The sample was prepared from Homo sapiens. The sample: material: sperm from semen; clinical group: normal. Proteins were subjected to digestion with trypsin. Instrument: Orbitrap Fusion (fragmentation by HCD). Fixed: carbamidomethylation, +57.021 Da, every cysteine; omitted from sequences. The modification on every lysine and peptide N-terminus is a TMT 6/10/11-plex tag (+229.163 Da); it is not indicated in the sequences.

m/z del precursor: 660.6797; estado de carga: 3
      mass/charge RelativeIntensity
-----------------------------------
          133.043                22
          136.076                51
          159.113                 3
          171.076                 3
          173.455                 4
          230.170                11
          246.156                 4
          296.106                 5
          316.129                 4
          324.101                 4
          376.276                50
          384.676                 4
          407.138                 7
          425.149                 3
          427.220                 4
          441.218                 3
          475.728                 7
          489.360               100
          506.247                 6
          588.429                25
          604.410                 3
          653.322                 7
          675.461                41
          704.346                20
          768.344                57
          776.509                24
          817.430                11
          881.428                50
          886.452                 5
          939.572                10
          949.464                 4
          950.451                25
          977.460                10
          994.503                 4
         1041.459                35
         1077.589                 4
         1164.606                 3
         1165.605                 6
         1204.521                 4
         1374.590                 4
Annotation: y1 +K 376.276 | y2 +L 489.360 | y3 +V 588.429 | y4 +S 675.461 | y5 +T 776.509 | y6 +Y 939.572 | b2 +M[Oxidation]E 506.247 | b3 +F 653.322 | b4 +D 768.344 | b5 +I 881.428 | b6 +C 1041.459 | b7 +Y 1204.521 | b4-CH4SO 704.346 | b5-CH4SO 817.430 | b6-CH4SO 977.460 | b9-H2O 1374.590 | internal CY-CO 296.106 | internal CY 324.101 | internal CYT-H2O 407.138 | internal CYT 425.149 | imm(C(cam)) 133.043 | imm(Y) 136.076 | cleaved tag 230.170
Candidate: M[Oxidation]EFDICYTSVLK
Match confidence: 0.99
Competing matches: none in contention
PTMs: oxidation on M1
Molecular formula: C83[13C]8H144N16[15N]2O26S2
Calculated mass: 1979.0150 Da
Matched intensity: 86%
From protein: Phosphoglycerate mutase 2 (PGAM2, P15259)
Position in protein: 50-61
Measured neutral mass: 1979.017 Da
Residues the ladder does not order: M1-E2